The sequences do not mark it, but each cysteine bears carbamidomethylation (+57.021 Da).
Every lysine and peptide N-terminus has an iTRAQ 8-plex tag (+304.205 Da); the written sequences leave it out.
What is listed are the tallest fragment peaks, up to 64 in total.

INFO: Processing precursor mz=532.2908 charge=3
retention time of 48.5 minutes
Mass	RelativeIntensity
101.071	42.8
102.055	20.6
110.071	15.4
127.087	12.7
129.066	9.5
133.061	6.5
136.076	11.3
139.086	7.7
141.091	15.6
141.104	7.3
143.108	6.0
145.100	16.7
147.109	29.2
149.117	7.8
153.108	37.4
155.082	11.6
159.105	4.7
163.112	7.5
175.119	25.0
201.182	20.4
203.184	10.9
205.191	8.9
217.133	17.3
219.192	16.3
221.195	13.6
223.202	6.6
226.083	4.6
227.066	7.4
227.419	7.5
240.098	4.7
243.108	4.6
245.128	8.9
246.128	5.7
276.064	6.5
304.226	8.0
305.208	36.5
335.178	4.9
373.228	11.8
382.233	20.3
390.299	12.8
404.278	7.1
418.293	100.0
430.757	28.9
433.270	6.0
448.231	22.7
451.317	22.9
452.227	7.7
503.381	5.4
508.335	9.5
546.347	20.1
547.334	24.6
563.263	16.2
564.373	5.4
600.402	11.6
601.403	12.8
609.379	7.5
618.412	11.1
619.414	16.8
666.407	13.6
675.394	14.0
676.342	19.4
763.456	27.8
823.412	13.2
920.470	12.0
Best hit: LEQPFIDCIR (almost certain, 99%)
Modifications: only the fixed ones | Formula: C64[13C]7H115N18[15N]O20S | Calculated mass: 1593.8492 Da | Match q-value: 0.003 | Measured neutral mass: 1593.851 Da | Order not fixed by the main ion series: C8-I9
Interpreted peaks: 175.119: y1; 448.231: y3; 563.263: y4; 676.342: y5; 823.412: y6; 920.470: y7; 418.293: b1; 547.334: b2; 675.394: b3; 452.227: y7-NH3^2+; 390.299: a1; 101.071: Q immonium; 102.055: E immonium

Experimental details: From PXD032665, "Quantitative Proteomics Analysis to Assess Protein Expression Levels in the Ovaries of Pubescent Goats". The sample comes from Capra hircus. Sample details: strain: Anhui white goat; material: ovary; itraq mix: prepubertal and pubertal ovaries. Digested with trypsin. Recorded on Q Exactive HF.